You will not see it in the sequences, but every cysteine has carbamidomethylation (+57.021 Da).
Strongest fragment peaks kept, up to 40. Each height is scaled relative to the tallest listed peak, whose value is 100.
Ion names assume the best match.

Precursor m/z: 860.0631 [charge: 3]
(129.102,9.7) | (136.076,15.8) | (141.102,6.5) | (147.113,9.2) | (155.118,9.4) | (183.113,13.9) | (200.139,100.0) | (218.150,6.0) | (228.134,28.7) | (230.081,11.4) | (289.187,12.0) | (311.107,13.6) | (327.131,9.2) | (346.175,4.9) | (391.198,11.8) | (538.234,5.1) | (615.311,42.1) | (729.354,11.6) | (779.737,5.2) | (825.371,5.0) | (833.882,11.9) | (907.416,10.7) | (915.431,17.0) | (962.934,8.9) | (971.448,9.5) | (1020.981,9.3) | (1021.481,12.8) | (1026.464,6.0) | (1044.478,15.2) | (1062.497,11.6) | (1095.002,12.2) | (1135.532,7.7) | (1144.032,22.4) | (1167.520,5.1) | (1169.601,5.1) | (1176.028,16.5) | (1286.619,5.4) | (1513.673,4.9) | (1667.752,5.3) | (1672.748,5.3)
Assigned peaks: y1-H2O at 129.102; imm. Y at 136.076; y1 at 147.113; a2 at 200.139; y2 at 218.150; b2 at 228.134; y3 at 289.187; int. YM[+15.9949] at 311.107; int. PND at 327.131; b3 at 391.198; b4 at 538.234; y6 at 615.311; y7 at 729.354; y14-NH3++ at 825.371; y14++ at 833.882; y15++ at 907.416; y8 at 915.431; y16-NH3++ at 962.934; y16++ at 971.448; y17++ at 1020.981; y17++ isotope at 1021.481; y9-H2O at 1026.464; y9 at 1044.478; y19-CH4SO++ at 1144.032; y19-NH3++ at 1167.520; y19++ at 1176.028; y11 at 1286.619
Ranked matches:
1) NIYM[+15.9949]VQFHNENKEWNPNDAAK (confidence 99%)
Modified residues: oxidation on M4; Formula: C113H164N32O36S; Explained intensity: 81%; Neutral mass: 2577.167 Da; Order not fixed by the main ion series: N1-I2, H8-E10, N11-K12, P16-D18

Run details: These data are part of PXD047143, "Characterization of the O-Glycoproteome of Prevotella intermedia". In terms of species, the sample is from Prevotella intermedia ATCC 25611 = DSM 20706. Enzymatic digestion was performed using trypsin. Acquired on Orbitrap Fusion Lumos.